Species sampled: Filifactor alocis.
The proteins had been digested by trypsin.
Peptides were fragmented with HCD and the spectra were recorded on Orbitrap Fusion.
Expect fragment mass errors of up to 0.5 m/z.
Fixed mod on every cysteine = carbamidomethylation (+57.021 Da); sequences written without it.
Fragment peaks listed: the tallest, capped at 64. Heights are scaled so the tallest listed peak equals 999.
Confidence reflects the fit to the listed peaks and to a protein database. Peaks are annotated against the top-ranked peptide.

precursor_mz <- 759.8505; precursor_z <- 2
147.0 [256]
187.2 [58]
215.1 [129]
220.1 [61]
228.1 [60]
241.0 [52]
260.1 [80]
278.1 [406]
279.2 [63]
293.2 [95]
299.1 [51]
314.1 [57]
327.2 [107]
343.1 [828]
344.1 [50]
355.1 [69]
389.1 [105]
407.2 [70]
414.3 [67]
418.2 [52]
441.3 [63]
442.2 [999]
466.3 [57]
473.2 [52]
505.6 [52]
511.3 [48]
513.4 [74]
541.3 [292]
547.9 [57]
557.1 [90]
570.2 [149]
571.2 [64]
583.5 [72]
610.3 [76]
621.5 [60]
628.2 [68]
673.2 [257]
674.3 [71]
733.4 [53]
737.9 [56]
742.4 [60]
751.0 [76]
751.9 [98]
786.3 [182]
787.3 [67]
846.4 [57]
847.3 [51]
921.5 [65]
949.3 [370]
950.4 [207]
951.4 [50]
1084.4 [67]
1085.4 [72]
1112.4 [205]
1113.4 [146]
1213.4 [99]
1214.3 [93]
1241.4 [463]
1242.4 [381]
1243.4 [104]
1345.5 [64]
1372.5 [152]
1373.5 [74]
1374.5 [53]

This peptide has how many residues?
Residues: 12.

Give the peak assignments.
147.0 [y1 +K], 278.1 [y2 +M], 407.2 [y3 +E], 570.2 [y4 +Y], 733.4 [y5 +Y], 846.4 [y6 +L], 673.2 [b6], 786.3 [b7 +L], 949.3 [b8 +Y], 1112.4 [b9 +Y], 1241.4 [b10 +E], 1372.5 [b11 +M], 260.1 [y2-H2O], 389.1 [y3-H2O], 241.0 [b2-NH3], 541.3 [b5-NH3], 1084.4 [a9], 571.2 [y4 isotope], 674.3 [b6 isotope], 787.3 [b7 isotope], 950.4 [b8 isotope], 1113.4 [b9 isotope], 1242.4 [b10 isotope], 1373.5 [b11 isotope]

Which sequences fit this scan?
TREGNDLYYEMK - 0.99